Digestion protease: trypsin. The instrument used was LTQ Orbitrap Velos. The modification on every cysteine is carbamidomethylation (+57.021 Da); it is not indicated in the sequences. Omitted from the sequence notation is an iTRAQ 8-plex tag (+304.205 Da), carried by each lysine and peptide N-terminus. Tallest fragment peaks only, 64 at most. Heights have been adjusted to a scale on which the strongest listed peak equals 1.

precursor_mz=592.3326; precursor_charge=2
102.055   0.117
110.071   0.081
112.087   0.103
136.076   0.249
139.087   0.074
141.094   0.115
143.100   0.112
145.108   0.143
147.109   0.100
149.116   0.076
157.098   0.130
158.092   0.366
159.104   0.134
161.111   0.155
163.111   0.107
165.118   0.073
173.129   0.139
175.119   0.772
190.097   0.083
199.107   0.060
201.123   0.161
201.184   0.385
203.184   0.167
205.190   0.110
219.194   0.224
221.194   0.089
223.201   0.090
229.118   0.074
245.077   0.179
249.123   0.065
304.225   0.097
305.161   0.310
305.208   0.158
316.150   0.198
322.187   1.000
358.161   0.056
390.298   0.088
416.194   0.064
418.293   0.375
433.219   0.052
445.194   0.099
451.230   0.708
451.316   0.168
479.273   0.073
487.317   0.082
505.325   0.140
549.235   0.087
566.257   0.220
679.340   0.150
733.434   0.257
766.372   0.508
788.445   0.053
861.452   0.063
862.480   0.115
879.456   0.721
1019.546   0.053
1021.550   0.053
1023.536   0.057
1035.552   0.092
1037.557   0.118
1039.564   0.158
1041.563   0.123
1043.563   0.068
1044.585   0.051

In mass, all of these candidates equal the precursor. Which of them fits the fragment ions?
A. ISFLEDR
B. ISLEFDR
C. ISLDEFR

ISLDEFR, labeled C. Matched fragment ions of the b and y series: 5 for A, 6 for B and 10 for C.

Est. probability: 99%
Annotated peaks: 102.055 is imm. E, 112.087 is imm. R-NH3, 158.092 is y1-NH3, 173.129 is internal SL-CO, 175.119 is y1, 201.123 is internal SL, 229.118 is internal LD, 245.077 is internal DE, 305.161 is y2-NH3, 316.150 is internal SLD, 322.187 is y2, 358.161 is internal LDE, 390.298 is a1, 418.293 is b1, 433.219 is y3-H2O, 445.194 is internal SLDE, 451.230 is y3, 487.317 is b2-H2O, 505.325 is b2, 549.235 is y4-NH3, 566.257 is y4, 679.340 is y5, 733.434 is b4, 766.372 is y6, 862.480 is b5